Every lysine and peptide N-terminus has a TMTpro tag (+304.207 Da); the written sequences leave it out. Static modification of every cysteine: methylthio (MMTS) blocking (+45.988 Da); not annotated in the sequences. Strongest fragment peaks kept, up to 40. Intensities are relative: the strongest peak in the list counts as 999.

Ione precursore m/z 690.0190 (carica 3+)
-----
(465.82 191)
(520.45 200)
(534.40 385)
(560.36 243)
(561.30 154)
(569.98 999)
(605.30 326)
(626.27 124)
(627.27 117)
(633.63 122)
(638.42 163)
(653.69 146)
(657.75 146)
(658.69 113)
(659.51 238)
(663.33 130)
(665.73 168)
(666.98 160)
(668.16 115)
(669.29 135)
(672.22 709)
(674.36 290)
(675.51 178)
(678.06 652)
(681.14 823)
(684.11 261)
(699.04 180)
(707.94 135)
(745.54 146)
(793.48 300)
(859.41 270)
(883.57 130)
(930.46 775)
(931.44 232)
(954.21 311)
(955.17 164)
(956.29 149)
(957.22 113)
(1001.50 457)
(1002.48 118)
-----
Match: FGQGVHHAAGQAGNEAGR (good, 90%)
Modified residues: only the fixed ones
Elemental formula: C81[13C]7H135N29[15N]2O27
Precursor error: +1.6 ppm
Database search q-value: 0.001
Observed mass: 2067.035 Da
Stretches of unproven order: F1-V5, G10-Q11, A12-E15, A16-R18
Ion assignments:
674.36 → y7
859.41 → y9 +GQ
930.46 → y10 +A
1001.50 → y11 +A
638.42 → y13²⁺ +HH
793.48 → b5
534.40 → b7²⁺ +HH
605.30 → b9²⁺ +AA
883.57 → b15²⁺
569.98 → y12²⁺ or b8²⁺
684.11 → precursor-H2O³⁺
931.44 → y10+i
1002.48 → y11+i

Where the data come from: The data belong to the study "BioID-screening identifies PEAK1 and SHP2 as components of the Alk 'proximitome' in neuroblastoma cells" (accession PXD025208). Material from Homo sapiens was analysed. The study used BioID proximity labelling to identify proteins near the receptor tyrosine kinase ALK in neuroblastoma cells. Cells expressing inducible ALK-BirA* fusions were stimulated with ALKAL ligands with or without the ALK inhibitor lorlatinib. Biotinylated proteins were pulled down and quantified by TMT multiplexing. Conditions of this sample: strain: neuroblastoma cell line expressing inducible ALK-BirA*; material: cells; extract: streptavidin pull-down of biotinylated proteins. Proteins were proteolysed with trypsin. How were the spectra acquired? On Orbitrap Fusion Lumos, using CID. Fragments were measured at unit resolution, so match them within 0.5 m/z.